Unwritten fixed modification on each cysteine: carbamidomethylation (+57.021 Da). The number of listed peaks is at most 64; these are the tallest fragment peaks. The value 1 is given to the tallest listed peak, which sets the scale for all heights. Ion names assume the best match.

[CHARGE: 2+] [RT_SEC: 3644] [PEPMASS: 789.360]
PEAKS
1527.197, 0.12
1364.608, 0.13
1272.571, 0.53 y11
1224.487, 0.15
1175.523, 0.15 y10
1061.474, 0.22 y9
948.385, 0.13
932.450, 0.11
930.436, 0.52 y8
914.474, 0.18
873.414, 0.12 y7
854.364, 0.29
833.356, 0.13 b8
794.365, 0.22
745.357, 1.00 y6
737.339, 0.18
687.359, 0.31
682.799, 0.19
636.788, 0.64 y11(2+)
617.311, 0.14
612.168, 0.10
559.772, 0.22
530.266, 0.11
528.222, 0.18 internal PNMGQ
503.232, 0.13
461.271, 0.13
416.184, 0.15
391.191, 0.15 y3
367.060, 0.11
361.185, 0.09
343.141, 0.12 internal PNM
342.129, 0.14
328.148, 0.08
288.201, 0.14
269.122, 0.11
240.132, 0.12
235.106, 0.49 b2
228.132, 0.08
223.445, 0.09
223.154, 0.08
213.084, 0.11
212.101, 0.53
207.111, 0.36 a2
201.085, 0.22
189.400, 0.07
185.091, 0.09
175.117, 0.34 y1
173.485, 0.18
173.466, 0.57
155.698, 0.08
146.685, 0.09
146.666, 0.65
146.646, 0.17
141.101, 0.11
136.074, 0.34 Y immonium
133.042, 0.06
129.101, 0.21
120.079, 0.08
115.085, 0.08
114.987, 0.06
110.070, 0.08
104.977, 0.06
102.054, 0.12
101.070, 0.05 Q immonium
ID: AYAPNMGQPWATDR
Reliability: firm, 99%
Modifications: none
From protein: Filamin-A (H4Q32_015835, A0ABQ8LGI7)
Protein's organism: Labeo rohita
Cleavage: one end was not made by the enzyme

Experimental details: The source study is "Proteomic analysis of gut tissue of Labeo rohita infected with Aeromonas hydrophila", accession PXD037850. Taxonomy: Labeo rohita. Enzyme used for proteolysis: trypsin. Fragmentation by HCD; spectra measured on Orbitrap Fusion.